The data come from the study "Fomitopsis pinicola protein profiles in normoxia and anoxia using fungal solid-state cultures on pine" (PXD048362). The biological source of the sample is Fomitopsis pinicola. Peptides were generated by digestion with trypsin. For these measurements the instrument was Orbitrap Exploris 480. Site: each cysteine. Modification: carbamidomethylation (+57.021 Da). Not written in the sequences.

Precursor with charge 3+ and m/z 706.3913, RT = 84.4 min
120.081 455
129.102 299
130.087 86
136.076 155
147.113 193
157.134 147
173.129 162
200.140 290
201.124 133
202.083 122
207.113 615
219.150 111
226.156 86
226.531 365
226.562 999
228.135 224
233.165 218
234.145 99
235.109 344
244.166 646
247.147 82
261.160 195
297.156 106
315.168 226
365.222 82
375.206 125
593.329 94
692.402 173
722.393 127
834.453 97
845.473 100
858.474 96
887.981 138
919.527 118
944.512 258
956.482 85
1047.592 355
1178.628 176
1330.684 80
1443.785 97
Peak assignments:
- y1 +K, 147.113
- y2 +P, 244.166
- y7, 858.474
- y13, 1443.785
- y13++, 722.393
- y15++ +FV, 845.473
- b2 +IS, 201.124
- b3 +N, 315.168
- y1-H2O, 129.102
- y1-NH3, 130.087
- y2-H2O, 226.156
- b3-H2O, 297.156
- a2, 173.129
- internal NIF, 375.206
- imm(F), 120.081
Top hit: ISNIFVLGEGTKPW(+31.99)VSLPK
Est. probability: 30%
Also possible: ISNIFVIGEGTKPW(+31.99)VSLPK 10%; something else 60%
Observed mass: 2116.152 Da